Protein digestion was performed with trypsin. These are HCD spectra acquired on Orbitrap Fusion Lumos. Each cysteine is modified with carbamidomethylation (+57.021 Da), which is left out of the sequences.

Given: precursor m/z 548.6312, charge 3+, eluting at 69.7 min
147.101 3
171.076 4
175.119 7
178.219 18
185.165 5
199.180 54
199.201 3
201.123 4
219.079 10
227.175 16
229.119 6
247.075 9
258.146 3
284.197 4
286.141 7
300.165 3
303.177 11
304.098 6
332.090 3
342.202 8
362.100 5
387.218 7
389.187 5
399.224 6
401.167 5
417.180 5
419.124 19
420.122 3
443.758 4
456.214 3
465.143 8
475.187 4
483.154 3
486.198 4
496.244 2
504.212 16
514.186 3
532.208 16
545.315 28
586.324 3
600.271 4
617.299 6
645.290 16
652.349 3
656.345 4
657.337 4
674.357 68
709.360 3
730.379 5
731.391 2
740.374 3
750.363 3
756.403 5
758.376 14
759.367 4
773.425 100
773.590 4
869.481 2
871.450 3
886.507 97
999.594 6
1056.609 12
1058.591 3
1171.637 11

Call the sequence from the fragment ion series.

A precursor at m/z 548.6312 with charge 3+ means a neutral mass of 1642.872 Da.

y series | from C-terminus | start H2O + H+ (19.018):
y1 175.119: +156.101 = R
y2 303.177: +128.058 = Q
y(n) 545.315: +242.138 = tentatively E + L/I, or K + N, order unknown
y(n) 674.357: +129.042 = E
y(n) 773.425: +99.068 = V
y(n) 886.507: +113.082 = L/I
y(n) 999.594: +113.087 = L/I
y(n) 1056.609: +57.015 = G
y(n) 1171.637: +115.028 = D
From the last y ion up to MH+: 472.24 = residues not identified by this step

For the b series, read from the N-terminus and start from a proton (1.007):
b2 227.175: +226.168 = a mass that would fit L/I + L/I
b3 342.202: +115.027 = D
b(n) 645.290: +303.088 = residues not identified by this step
b(n) 758.376: +113.086 = L/I
b(n) 871.450: +113.074 = L/I

b 342.202 plus y 1171.637 differs from the neutral mass plus two protons by 131.05 = M

Putting the steps together: <226.168>DMDGLLVE<242.138>QR. This is not a full sequence. L stands for leucine or isoleucine, which have the same mass.

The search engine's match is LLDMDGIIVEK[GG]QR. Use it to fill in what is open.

The gap of 226.168 is LL, calculated 226.168.
The gap of 242.138 is K[GG], calculated 242.138.
Whole peptide: calculated 1642.871 Da, measured 1642.872.

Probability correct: 0.99
Matched peaks:
m/z 175.119: y1
m/z 303.177: y2
m/z 545.315: y3
m/z 674.357: y4
m/z 773.425: y5
m/z 387.218: y5++
m/z 886.507: y6
m/z 443.758: y6++
m/z 999.594: y7
m/z 1056.609: y8
m/z 1171.637: y9
m/z 586.324: y9++
m/z 709.360: y11++
m/z 227.175: b2
m/z 342.202: b3
m/z 645.290: b6
m/z 758.376: b7
m/z 871.450: b8
m/z 656.345: y4-H2O
m/z 657.337: y4-NH3
m/z 756.403: y5-NH3
m/z 869.481: y6-NH3
m/z 199.180: a2
m/z 617.299: a6
m/z 730.379: a7
m/z 201.123: LD-CO internal
m/z 219.079: DM-CO internal
m/z 229.119: LD internal
m/z 247.075: DM internal
m/z 284.197: GII internal
m/z 286.141: DGI internal
m/z 304.098: MDG internal
m/z 362.100: DMD internal
m/z 399.224: DGII internal
m/z 417.180: MDGI internal
m/z 419.124: DMDG internal
m/z 475.187: LDMD internal